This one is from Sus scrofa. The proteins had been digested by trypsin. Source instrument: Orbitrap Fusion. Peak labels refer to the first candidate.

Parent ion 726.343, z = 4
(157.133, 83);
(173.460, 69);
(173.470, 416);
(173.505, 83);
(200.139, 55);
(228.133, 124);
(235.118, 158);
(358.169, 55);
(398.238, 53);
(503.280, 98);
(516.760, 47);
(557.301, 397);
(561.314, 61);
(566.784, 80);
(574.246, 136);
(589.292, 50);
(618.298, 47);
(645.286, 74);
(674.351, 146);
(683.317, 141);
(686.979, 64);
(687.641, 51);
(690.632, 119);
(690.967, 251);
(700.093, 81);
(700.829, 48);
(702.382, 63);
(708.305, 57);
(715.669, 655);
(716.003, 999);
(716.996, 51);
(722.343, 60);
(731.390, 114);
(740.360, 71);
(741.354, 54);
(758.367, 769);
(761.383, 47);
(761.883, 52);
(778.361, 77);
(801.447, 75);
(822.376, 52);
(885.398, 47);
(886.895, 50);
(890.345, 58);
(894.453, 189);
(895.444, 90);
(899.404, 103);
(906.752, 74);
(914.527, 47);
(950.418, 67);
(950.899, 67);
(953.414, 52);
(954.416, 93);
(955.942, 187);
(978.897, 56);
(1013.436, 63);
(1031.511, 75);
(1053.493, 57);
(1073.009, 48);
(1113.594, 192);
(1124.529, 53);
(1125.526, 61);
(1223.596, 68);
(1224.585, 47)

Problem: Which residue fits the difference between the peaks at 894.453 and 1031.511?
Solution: That is a gap of 137.058, so it matches histidine (H) (residue mass 137.059).

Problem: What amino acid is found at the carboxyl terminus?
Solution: Lysine (K)

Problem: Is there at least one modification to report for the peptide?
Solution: Yes, the peptide has carboxymethylation on C11.

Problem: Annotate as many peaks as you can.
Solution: y4 (503.28), y6 +LD (731.39), y7 +Y (894.45), y8 +H (1031.51), y9^2 +T (566.78), y12^2 +FIE (761.38), y14^2 +C(cm)D (899.40), y15^2 +L (955.94), y16^3 +H (683.32), y17^2 +P (1073.01), y17^3 (715.67), y22^3 (906.75), b7 (758.37), b7-18 (740.36), a2 (157.13), internal-DKN (358.17), y17^3 iso1 (716.00), y12^2 iso1 (761.88)

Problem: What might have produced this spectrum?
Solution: LATDKNDPHLC(cm)DFIETHYLDEQVK (99%)

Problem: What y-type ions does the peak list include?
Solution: y4, y6, y7, y8, y9, y12, y14, y15, y16, y17 and y22.